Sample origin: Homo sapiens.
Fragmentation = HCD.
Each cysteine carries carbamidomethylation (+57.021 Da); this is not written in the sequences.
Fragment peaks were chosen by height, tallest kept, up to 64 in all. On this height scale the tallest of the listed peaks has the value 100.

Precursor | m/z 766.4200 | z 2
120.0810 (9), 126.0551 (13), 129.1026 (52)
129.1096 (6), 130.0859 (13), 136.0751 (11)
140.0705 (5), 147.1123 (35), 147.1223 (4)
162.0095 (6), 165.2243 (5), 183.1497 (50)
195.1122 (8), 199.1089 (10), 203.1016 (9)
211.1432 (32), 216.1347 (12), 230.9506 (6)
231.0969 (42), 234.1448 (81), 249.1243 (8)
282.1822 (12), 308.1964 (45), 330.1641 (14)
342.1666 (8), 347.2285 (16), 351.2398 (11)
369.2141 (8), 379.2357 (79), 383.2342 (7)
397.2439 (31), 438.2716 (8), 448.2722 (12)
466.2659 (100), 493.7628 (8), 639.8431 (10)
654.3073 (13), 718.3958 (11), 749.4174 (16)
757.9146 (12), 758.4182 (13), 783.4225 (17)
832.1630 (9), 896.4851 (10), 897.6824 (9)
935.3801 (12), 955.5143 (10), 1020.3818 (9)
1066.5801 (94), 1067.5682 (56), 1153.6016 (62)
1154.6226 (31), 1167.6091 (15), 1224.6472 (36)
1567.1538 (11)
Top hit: PPLASPSVFTSTLSK - 99%
Formula: C70H114N16O22
Calculated monoisotopic mass: 1530.8294 Da
Backbone bonds with an ion: 10 of 14
From protein: Rho GTPase-activating protein 44 (ARHGAP44, Q17R89)
Location: 711-725
Species: Homo sapiens
Residues the ladder does not order: P6-V8, T10-S11
Ion assignments:
120.0810,F immonium
129.1026,y1-H2O
130.0859,y1-NH3
147.1123,y1
183.1497,internal PL-CO
195.1122,b2
211.1432,internal PL
216.1347,y2-H2O
234.1448,y2
249.1243,internal FT
282.1822,internal PLA
308.1964,b3
347.2285,y3
351.2398,a4
369.2141,internal PLAS
379.2357,b4
438.2716,a5
448.2722,y4
466.2659,b5
749.4174,b8
757.9146,p-NH3++
758.4182,p-NH3++ isotope
783.4225,y7
896.4851,b9
1066.5801,y10
1153.6016,y11
1167.6091,b12-H2O
1224.6472,y12